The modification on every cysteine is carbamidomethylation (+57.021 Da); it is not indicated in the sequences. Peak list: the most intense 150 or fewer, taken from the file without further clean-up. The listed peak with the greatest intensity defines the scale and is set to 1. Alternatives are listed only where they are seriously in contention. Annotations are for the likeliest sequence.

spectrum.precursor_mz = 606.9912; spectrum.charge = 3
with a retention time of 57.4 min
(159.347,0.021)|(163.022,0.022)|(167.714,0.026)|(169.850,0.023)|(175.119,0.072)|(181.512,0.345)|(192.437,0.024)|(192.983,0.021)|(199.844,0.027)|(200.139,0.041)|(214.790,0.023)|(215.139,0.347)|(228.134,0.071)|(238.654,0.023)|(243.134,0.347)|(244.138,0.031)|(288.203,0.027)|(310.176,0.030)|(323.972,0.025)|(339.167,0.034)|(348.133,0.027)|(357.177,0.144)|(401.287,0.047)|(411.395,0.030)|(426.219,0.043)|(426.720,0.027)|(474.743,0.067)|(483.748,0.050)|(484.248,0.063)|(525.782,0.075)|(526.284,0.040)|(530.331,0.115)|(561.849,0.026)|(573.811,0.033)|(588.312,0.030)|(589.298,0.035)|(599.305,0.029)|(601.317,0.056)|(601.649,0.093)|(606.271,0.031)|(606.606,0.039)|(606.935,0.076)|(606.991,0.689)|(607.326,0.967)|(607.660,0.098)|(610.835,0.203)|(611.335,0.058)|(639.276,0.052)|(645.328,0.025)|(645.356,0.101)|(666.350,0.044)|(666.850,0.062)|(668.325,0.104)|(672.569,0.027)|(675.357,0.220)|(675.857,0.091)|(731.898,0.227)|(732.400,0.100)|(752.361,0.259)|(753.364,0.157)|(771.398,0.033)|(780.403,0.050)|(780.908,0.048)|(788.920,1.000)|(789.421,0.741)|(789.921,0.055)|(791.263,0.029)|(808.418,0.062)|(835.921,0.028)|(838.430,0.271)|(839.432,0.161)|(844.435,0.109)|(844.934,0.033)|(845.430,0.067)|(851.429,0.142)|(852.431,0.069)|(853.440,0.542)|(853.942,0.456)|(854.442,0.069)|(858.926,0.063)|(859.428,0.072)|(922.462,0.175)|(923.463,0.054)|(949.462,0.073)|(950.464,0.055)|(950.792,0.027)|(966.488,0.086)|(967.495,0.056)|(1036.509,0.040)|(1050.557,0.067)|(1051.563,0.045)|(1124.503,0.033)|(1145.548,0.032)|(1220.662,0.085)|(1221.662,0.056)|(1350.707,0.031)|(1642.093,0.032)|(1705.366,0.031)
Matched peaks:
ion	m/z
y1 +R	175.12
y2 +L	288.20
y3 +I	401.29
y4 +E	530.33
y5 +D	645.36
y6 +Y	808.42
y7 +N	922.46
y8 +K	1050.56
y8^2+	525.78
y10 +GL	1220.66
y10^2+	610.84
y11^2+ +E	675.36
y12^2+ +L	731.90
y13^2+ +N	788.92
y13^3+	526.28
y14^2+ +E	853.44
b2 +IE	243.13
b3 +N	357.18
b5 +LE	599.31
b11^2+	645.33
y9-NH3^2+	573.81
y11-H2O^2+	666.35
y13-NH3^2+	780.40
y14-H2O^2+	844.44
b3-H2O	339.17
a2	215.14
parent-NH3^3+	601.32
parent^3+	606.99
internal NL-CO	200.14
internal NL	228.13
b2 iso1	244.14
parent-NH3^3+ iso1	601.65
parent^3+ iso1	607.33
parent^3+ iso2	607.66
y10^2+ iso1	611.34
y11-H2O^2+ iso1	666.85
y11^2+ iso1	675.86
y12^2+ iso1	732.40
y13-NH3^2+ iso1	780.91
y13^2+ iso1	789.42
y13^2+ iso2	789.92
y14-H2O^2+ iso1	844.93
y14^2+ iso1	853.94
y14^2+ iso2	854.44
y7 iso1	923.46
y8 iso1	1051.56
y10 iso1	1221.66
Assignment: IENLEGLKNYDEILR (prob. 99%)
Theoretical neutral mass: 1817.9523 Da; Mass error: -0.3 ppm; Backbone bonds with an ion: 13 of 14; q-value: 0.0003; Protein match: Pyruvate kinase (CHLRE_05g234700v5, A0A2K3DST4); Residues: 390-404; Species: Chlamydomonas reinhardtii; Measured neutral mass: 1817.952 Da; Residues the ladder does not order: G6-L7
Likely interfering peptide: IPGYTGYVQGLQETYK, charge 3, m/z 606.31; its peaks: y2 310.18, b6 589.30, y5 668.33, b7 752.36, y7 838.43, b8 851.43, y8 966.49, b10 1036.51

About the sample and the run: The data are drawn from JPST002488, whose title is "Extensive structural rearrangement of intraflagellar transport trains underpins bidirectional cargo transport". The sample was sourced from Chlamydomonas reinhardtii. Experimental condition: strain: CC-4422 (dhc1b-3, mt+); genotype: dhc1b-3 temperature-sensitive dynein-2 heavy chain mutant; material: cilia; treatment: 34 °C for 10 hours, in situ DSSO cross-linking; medium: Tris-acetate-phosphate (TAP); extract: DSSO cross-linked peptides, size exclusion chromatography fraction; fraction: SEC B12. Enzyme: trypsin. The data come from Orbitrap Eclipse.